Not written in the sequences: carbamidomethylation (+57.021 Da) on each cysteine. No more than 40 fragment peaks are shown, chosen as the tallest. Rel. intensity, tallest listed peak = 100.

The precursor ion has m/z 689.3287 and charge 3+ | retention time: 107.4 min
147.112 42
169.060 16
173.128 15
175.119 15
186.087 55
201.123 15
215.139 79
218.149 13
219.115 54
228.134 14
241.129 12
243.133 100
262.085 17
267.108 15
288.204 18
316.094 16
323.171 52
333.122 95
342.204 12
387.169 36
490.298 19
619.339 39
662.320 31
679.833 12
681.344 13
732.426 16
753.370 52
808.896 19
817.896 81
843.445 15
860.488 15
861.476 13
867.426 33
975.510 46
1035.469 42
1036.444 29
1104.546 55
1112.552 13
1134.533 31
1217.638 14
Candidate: ANM[Oxidation]VEGSGSLEDQLENTKK, probability 99%
PTMs: oxidation on M3 | Chemical formula: C83H140N24O35S | Theoretical neutral mass: 2064.9634 Da | Error: +0.4 ppm | Matched intensity: 68% | Bond coverage: 13 of 18 | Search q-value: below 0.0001 | Protein: SH3 domain-containing protein (TRIADDRAFT_59818, B3S6I6) | Location: 2172-2190 | Neutral mass: 2064.964 Da | Order not fixed by the main ion series: A1-N2, G6-S7, G8-S9, N16-K18
Interpreted peaks: 147.112 -> y1 | 169.060 -> b2-NH3 | 173.128 -> int. SL-CO | 186.087 -> b2 | 201.123 -> int. SL | 215.139 -> int. LE-CO | 243.133 -> int. LE | 262.085 -> int. NM[Oxidation] | 316.094 -> b3-NH3 | 333.122 -> b3 | 490.298 -> y4 | 619.339 -> y5 | 681.344 -> y12 2+ | 732.426 -> y6 | 753.370 -> y14 2+ | 808.896 -> y15-H2O 2+ | 817.896 -> y15 2+ | 843.445 -> y7-NH3 | 860.488 -> y7 | 867.426 -> y16 2+ | 975.510 -> y8 | 1104.546 -> y9 | 1217.638 -> y10

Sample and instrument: Species of origin: Trichoplax sp. H2. Sample conditions: material: whole animals. Digestion enzyme: trypsin. The fragmentation method was HCD, and the measurements were made on Q Exactive.